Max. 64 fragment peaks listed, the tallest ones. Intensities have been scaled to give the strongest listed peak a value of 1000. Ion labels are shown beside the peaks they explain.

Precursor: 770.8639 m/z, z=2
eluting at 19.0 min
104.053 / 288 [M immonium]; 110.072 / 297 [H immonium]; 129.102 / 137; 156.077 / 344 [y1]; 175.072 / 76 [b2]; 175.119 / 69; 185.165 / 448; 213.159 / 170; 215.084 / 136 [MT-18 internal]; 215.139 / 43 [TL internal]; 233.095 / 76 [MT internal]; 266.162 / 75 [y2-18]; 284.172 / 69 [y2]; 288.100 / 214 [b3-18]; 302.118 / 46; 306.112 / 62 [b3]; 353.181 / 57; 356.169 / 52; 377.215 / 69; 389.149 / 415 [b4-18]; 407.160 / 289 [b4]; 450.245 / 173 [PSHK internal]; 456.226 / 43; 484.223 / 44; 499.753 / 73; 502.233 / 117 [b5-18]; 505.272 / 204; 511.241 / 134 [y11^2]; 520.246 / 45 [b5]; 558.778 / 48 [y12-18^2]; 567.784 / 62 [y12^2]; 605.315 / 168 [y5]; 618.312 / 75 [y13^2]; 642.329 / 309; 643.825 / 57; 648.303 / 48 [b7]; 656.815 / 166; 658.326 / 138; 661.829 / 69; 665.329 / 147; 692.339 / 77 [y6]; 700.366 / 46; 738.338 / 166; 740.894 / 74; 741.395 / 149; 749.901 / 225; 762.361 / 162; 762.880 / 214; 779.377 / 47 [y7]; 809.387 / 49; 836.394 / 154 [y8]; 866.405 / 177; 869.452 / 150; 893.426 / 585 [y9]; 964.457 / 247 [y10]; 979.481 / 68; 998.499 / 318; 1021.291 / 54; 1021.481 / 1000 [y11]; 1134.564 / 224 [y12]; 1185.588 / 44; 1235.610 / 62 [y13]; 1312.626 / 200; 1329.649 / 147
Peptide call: SSMTLGAGGSSPSHKH
Confidence: 0.99
PTMs: none | Formula: C62H101N21O23S | Precursor error: +2.1 ppm | Share of listed intensity explained: 55% | Backbone bonds with an ion: 12 of 15 | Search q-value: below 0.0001 | Protein match: Keratin, type II cuticular Hb2 (KRT82, Q9NSB4) | Residues: 498-513 | Neutral mass: 1539.713 Da | Residues the ladder does not order: P12-H14

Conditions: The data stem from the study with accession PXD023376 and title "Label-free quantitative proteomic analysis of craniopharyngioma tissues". Taxonomy: Homo sapiens. Conditions of this sample: material: tumor tissue; clinical group: adamantinomatous craniopharyngioma. Proteolysis: trypsin. Fragment spectra were generated by HCD and measured on Q Exactive Plus.